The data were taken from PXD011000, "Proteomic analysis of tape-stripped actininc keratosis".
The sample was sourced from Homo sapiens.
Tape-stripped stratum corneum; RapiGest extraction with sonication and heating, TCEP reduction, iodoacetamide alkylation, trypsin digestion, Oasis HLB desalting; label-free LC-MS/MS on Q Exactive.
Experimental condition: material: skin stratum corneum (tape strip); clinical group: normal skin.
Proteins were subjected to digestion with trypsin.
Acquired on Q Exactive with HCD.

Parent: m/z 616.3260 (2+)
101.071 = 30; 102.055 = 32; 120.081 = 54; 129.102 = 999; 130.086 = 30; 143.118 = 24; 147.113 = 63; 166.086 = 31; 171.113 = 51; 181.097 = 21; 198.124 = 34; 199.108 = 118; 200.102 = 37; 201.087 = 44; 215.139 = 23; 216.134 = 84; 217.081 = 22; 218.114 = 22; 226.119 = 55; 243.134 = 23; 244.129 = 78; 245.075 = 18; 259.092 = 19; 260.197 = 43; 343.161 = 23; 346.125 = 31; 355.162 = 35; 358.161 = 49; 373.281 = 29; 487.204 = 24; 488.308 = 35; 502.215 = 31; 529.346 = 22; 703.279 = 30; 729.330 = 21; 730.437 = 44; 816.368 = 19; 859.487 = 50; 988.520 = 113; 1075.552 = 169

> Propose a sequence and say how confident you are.
(cam)-VSEEIEDIIK
Probability correct: 85%

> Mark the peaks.
* 147.113 = y(1)
* 260.197 = y(2)
* 373.281 = y(3)
* 488.308 = y(4)
* 730.437 = y(6)
* 988.520 = y(8)
* 1075.552 = y(9)
* 244.129 = b(2)
* 502.215 = b(4)
* 130.086 = y(1)-NH3
* 226.119 = b(2)-H2O
* 355.162 = b(3)-H2O
* 129.102 = a(1)
* 216.134 = a(2)
* 215.139 = int(EI-CO)
* 217.081 = int(SE)
* 243.134 = int(EI)
* 245.075 = int(ED)
* 259.092 = int(EE)
* 346.125 = int(SEE)
* 358.161 = int(IED)
* 487.204 = int(EIED)
* 102.055 = imm E

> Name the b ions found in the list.
b2 and b4.

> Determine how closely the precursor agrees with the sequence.
Referenced to the computed m/z of 616.3245, the error is +2.5 ppm.

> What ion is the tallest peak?
Ion a(1) is the peak at m/z 129.102: the first residue (V), charge 1+, minus CO.